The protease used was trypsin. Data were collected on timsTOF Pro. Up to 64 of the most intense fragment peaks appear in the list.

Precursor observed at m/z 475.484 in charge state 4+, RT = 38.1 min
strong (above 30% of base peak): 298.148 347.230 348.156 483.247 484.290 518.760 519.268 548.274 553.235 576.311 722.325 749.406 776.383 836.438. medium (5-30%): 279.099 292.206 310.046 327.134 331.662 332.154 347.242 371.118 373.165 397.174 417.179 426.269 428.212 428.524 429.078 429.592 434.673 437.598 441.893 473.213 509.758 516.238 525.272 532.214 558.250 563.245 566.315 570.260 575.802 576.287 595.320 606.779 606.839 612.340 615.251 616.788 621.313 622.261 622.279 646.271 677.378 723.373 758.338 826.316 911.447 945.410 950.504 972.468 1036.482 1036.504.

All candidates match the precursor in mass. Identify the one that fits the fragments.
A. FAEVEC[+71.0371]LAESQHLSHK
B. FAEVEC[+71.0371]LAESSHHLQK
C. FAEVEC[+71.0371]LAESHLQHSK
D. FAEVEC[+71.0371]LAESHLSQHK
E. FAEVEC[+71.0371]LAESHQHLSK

E: FAEVEC[+71.0371]LAESHQHLSK. The number of matched b and y ions is 9 for A, 8 for B, 9 for C, 9 for D and 11 for E.

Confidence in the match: 0.99
Ion assignments: 347.230 -> y3+ +LSK | 484.290 -> y4+ +H | 612.340 -> y5+ +Q | 749.406 -> y6+ +H | 836.438 -> y7+ +S | 483.247 -> y8++ +E | 1036.504 -> y9+ +A | 518.760 -> y9++ | 441.893 -> y11+++ +C[+71.0371]L | 776.383 -> y13++ +VE | 348.156 -> b3+ +FAE | 595.320 -> y5-NH3+ | 509.758 -> y9-H2O++ | 558.250 -> b5-H2O+ | 417.179 -> int. EC[+71.0371]L